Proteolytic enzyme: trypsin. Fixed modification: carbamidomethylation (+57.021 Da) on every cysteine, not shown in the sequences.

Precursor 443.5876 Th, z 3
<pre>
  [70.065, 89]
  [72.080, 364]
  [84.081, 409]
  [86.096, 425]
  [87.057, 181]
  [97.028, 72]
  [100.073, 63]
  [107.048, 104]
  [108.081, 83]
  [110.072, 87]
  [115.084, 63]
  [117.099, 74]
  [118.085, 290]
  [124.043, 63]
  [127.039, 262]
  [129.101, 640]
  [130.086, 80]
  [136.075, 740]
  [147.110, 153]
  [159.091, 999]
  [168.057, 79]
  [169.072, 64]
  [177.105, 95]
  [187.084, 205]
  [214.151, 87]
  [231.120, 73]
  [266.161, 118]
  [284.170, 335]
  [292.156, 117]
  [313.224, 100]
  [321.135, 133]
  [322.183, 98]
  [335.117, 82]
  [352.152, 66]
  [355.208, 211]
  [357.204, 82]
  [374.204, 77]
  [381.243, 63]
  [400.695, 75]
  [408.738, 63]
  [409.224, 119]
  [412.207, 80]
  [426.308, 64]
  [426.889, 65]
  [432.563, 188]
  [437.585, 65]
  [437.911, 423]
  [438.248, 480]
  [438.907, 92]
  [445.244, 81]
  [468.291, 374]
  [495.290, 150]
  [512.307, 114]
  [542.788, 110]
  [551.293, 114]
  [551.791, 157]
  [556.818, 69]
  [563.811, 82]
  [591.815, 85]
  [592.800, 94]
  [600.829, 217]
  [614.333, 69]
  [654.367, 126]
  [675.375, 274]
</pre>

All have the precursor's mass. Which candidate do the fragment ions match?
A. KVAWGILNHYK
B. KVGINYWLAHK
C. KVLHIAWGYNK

Candidate B: KVGINYWLAHK.

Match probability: 0.99
Fragment assignments: {"72.08": "Imm-V", "84.08": "Imm-K-NH3", "86.10": "Imm-L/I", "110.07": "Imm-H", "129.10": "y1-H2O", "130.09": "y1-NH3", "136.08": "Imm-Y", "147.11": "y1", "159.09": "Imm-W", "266.16": "y2-H2O", "284.17": "y2", "355.21": "y3", "381.24": "b4-NH3", "409.22": "y6++", "437.59": "precursor-H2O+++", "437.91": "precursor-NH3+++", "438.25": "precursor-NH3+++ M+1", "468.29": "y4", "495.29": "b5-NH3", "512.31": "b5", "542.79": "y9-NH3++", "551.29": "y9++", "591.82": "b10++", "600.83": "y10++", "654.37": "y5", "675.38": "b6"}